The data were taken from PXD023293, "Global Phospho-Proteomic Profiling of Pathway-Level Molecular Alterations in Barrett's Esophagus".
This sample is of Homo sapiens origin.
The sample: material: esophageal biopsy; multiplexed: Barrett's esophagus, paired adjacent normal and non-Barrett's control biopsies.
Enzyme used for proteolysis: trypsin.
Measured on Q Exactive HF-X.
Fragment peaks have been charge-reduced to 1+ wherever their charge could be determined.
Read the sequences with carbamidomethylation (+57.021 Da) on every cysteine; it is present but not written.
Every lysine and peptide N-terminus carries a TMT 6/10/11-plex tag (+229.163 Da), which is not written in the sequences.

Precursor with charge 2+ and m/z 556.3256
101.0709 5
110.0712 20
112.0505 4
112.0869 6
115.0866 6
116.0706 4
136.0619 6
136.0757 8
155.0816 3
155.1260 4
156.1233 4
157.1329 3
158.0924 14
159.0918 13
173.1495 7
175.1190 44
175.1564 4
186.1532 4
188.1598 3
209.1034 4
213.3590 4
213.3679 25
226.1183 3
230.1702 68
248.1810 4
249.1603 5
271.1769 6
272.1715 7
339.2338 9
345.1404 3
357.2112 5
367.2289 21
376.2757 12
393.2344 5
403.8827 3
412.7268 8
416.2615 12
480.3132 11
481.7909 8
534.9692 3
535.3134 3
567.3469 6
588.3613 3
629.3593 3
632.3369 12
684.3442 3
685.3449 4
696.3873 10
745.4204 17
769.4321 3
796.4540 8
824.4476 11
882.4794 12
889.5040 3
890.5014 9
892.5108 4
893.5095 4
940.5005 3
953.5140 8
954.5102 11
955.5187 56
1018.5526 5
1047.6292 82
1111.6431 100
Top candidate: HLSEQLR - 50% or HISEQLR - 50%
Precursor neutral mass: 1110.637 Da
Ions assigned for the leading candidate:
  101.0709 Q immonium
  110.0712 H immonium
  112.0869 R-NH3 immonium
  158.0924 y1-NH3
  175.1190 y1
  230.1702 intact tag
  271.1769 y2-NH3
  339.2338 a1
  345.1404 int(SEQ)
  367.2289 b1
  412.7268 b5^2+
  416.2615 y3
  480.3132 b2
  567.3469 b3
  632.3369 y5
  696.3873 b4
  745.4204 y6
  796.4540 a5
  824.4476 b5
  1111.6431 prec